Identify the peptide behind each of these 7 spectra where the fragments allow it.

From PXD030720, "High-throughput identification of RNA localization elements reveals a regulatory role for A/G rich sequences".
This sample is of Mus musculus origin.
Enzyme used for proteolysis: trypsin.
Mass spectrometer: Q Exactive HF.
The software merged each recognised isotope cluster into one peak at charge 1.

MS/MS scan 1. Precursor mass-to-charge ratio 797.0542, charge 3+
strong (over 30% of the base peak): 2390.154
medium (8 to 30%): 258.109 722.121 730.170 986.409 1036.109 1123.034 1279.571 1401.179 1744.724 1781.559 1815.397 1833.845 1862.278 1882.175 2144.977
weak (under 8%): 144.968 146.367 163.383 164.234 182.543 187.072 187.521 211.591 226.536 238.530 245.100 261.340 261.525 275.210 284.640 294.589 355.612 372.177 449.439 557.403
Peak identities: 275.210 y2 | 1833.845 y16 | 187.072 b2 | 258.109 b3
Likeliest peptide: DAAAVKPTENNEEESASKQDKK (prob. 0.60)

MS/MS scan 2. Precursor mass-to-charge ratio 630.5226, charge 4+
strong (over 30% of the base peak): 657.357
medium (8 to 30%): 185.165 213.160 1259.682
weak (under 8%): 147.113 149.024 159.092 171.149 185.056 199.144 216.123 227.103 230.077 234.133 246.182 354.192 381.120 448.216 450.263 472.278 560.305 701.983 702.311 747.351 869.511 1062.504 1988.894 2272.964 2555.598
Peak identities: 147.113 y1 | 246.182 y2 | 472.278 y4 | 450.263 y8(2+) | 1988.894 y17 | 701.983 y18(3+) | 230.077 b2 | 2272.964 y19-NH3 | 159.092 W immonium
Likeliest peptide: DNWDDDDDENKEEAEVKPEVK (prob. 0.90)

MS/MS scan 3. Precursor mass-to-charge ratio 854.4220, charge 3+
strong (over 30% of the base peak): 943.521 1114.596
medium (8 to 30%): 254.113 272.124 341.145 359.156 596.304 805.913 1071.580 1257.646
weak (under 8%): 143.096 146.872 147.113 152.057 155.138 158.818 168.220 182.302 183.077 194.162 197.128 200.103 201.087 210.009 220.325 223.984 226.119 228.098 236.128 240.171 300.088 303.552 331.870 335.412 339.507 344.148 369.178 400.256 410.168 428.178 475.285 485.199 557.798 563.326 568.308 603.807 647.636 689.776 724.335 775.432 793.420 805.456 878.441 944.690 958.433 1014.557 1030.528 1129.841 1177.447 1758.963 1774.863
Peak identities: 147.113 y1 | 475.285 y5 | 775.432 y9 | 943.521 y11 | 1014.557 y12 | 1071.580 y13 | 1257.646 y15 | 201.087 b2 | 272.124 b3 | 359.156 b4 | 183.077 b2-H2O | 254.113 b3-H2O | 341.145 b4-H2O | 428.178 b5-H2O | 485.199 b6-H2O | 200.103 int(AAG) | 226.119 int(GPA)
Likeliest peptide: (ac)-ASASSGPAAAGFSSLDAGAPAGTAAASGIK (prob. 0.90)

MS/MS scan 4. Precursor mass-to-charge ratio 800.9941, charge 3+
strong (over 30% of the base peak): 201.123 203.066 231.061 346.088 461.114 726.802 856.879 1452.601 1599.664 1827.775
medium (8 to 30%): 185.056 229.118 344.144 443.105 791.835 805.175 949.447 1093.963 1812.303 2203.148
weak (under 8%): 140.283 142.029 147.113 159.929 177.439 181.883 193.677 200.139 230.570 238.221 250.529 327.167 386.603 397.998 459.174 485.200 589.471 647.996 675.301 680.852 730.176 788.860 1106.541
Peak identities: 147.113 y1 | 949.447 y8 | 1452.601 y13 | 726.802 y13(2+) | 1599.664 y14 | 856.879 y15(2+) | 1827.775 y16 | 231.061 b2 | 346.088 b3 | 461.114 b4 | 443.105 b4-H2O | 203.066 a2 | 200.139 int(AK) | 201.123 int(DI-CO) | 229.118 int(DI) | 344.144 int(DDI) | 459.174 int(DDDI)
Likeliest peptide: DDDDIDLFGSDDEEESEEAKK (prob. 0.90)

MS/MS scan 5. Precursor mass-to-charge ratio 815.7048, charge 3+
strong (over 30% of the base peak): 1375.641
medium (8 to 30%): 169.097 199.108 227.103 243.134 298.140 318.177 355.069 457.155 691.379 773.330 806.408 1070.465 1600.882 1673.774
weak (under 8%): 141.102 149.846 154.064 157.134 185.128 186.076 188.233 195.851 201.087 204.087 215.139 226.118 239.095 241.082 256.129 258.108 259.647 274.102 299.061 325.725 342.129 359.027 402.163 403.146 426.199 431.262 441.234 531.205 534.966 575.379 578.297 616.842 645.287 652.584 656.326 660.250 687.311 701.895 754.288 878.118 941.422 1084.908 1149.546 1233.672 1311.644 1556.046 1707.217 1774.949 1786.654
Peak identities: 318.177 y3 | 431.262 y4 | 578.297 y5 | 691.379 y6 | 806.408 y7 | 1149.546 y10 | 1375.641 y12 | 243.134 b2 | 773.330 b7 | 941.422 b9 | 1070.465 b10 | 1311.644 y12-CH4SO | 215.139 a2 | 141.102 int(PA-CO) | 169.097 int(PA) | 199.108 int(EP-CO) | 201.087 int(AE) | 227.103 int(EP) | 258.108 int(QE) | 274.102 int(SDA) | 298.140 int(EPA) | 342.129 int(PED) | 402.163 int(SDAQ) | 403.146 int(ESDA) | 426.199 int(AQEP) | 457.155 int(PEDD)
Likeliest peptide: IESDAQEPAEPEDDLDIM(ox)LGNK (prob. 0.90)

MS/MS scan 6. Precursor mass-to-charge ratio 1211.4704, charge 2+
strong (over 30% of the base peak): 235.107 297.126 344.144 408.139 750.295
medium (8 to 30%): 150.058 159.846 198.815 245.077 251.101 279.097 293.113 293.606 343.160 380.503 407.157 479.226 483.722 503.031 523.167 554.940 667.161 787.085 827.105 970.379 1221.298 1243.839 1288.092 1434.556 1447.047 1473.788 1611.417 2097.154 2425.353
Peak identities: 150.058 y1 | 297.126 y2 | 344.144 b3 | 750.295 b7 | 970.379 b9 | 1434.556 y12-H2O | 343.160 int(VQD) | 407.157 int(QDY) | 408.139 int(DYE) | 523.167 int(DYED)
Likeliest peptide: DDLADYGGYEGGYVQDYEDFM (prob. 0.90)

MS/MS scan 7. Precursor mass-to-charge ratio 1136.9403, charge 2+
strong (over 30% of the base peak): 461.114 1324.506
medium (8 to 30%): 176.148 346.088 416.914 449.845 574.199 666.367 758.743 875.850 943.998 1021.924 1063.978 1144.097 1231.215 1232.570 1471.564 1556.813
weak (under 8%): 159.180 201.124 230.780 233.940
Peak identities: 1324.506 y12 | 1471.564 y13 | 1021.924 y18(2+) | 346.088 b3 | 461.114 b4 | 574.199 b5 | 201.124 y2-NH3
Likeliest peptide: DDDDIDLFGSDDEEESEEAK (prob. 0.90)